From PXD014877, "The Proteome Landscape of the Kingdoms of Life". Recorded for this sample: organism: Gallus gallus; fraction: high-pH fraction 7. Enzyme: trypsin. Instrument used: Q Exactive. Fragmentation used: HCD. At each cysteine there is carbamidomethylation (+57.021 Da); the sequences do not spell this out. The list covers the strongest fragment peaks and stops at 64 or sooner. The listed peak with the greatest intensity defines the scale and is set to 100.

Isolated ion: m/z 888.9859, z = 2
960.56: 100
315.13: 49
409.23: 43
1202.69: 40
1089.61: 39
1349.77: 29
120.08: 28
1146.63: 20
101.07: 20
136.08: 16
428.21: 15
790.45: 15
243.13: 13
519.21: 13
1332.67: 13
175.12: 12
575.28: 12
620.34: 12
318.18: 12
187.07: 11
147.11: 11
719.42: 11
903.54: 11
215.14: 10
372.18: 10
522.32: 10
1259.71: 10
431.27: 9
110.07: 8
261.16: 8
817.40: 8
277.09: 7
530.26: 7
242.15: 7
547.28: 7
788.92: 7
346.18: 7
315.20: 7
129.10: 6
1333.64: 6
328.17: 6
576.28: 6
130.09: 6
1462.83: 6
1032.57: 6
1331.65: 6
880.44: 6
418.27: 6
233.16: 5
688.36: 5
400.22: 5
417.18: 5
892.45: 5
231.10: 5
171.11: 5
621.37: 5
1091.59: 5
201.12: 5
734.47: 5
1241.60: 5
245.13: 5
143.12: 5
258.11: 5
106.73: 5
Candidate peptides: {"GEQLFLEPELVIPHR": "99%"}
Molecular formula: C82H129N21O23 | Calculated mass: 1775.9570 Da | Mass error: +0.1 ppm | Share of listed intensity explained: 59% | Cleavages seen: 10 of 14 | Residues whose order the peaks leave open: G1-E2, P8-E9, L10-V11, P13-H14
Peak identities: 101.07: imm(Q) | 110.07: imm(H) | 120.08: imm(F) | 175.12: y1 | 187.07: b2 | 233.16: internal-LF-CO | 242.15: internal-QL | 258.11: internal-EQ | 261.16: internal-LF | 315.13: b3 | 400.22: a4 | 409.23: y3 | 428.21: b4 | 522.32: y4 | 547.28: a5 | 575.28: b5 | 688.36: b6 | 734.47: y6 | 817.40: b7 | 960.56: y8 | 1089.61: y9 | 1202.69: y10 | 1349.77: y11 | 1462.83: y12
Likely interfering peptide: LEEM(ox)INELAVAMTAVK/2 at m/z 889.46, with 147.11: y1 | 243.13: b2 | 418.27: y4 | 519.21: b4 | 620.34: y6 | 719.42: y7 | 790.45: y8 | 903.54: y9 | 1032.57: y10 | 1146.63: y11 | 1259.71: y12